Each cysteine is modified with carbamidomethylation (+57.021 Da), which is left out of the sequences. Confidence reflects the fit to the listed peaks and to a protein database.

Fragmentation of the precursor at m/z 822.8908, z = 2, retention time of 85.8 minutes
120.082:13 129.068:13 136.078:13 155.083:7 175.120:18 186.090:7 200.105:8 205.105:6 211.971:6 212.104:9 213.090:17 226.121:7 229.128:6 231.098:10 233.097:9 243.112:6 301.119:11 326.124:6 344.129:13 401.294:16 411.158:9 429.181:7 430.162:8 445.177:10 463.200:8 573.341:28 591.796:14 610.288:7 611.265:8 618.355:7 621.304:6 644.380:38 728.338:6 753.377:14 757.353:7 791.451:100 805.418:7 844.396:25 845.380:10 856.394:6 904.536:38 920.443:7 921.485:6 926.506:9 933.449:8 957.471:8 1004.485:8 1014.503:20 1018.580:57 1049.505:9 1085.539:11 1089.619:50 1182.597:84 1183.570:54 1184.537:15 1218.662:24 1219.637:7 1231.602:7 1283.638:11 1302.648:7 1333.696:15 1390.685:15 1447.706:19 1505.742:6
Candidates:
  ETMTPAGLSFFQCR	0.90
Mass error: +14.2 ppm
Share of listed intensity explained: 27%
Backbone bonds with an ion: 10 of 13
Source protein: Large ribosomal subunit protein mL38 (MRPL38, Q96DV4)
Residues: 309-322
Species: Homo sapiens
Specificity: one end was not made by the enzyme
Stretches of unproven order: E1-T2, F11-C13
Annotated peaks:
ion	m/z
Imm-F	120.082
y1	175.120
b2-18	213.090
b2	231.098
b3-18	344.129
b4-18	445.177
b4	463.200
y10^2	591.796
y4	610.288
y5	757.353
y6	844.396
y7	957.471
y8	1014.503
y9	1085.539
y10	1182.597
y11	1283.638

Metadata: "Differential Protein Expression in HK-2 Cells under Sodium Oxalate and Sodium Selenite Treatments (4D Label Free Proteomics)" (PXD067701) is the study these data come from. Sample species: Homo sapiens. Conditions of this sample: strain: HK-2; material: cells; treatment: sodium oxalate. Digest: trypsin. Fragmentation by HCD; spectra measured on Q Exactive.